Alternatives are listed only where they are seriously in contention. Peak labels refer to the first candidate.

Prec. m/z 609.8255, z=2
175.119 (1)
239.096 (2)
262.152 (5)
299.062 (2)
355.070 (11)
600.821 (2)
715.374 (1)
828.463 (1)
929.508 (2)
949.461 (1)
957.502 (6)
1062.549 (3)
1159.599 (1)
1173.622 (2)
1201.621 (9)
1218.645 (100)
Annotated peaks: y1 +R = 175.119 | y2 +S = 262.152 | y8 = 949.461 | y9 +L = 1062.549 | b6 = 715.374 | b7 +I = 828.463 | b8 +E = 957.502 | a8 = 929.508 | prec-H2O++ = 600.821 | prec = 1218.645
Candidate: RLTSEQIESR
ID confidence: 90%
Could also be: none
Theoretical neutral mass: 1217.6364 Da | Precursor error: +0.0 ppm | Explained intensity: 82% | Bonds covered: 6 of 9 | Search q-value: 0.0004 | Neutral mass: 1217.636 Da | Order taken from the database: T3-Q6

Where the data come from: Species in the dataset: Spodoptera frugiperda and Trichoplusia ni. Sample conditions: strain: High Five; material: cells; extract: tryptic peptides, high pH reversed-phase prefractionated; method: MaxQuant Andromeda peak list, HCD FTMS. The proteins were cleaved with trypsin. Processing: isotope clusters collapsed and converted to charge 1; other peaks left as measured.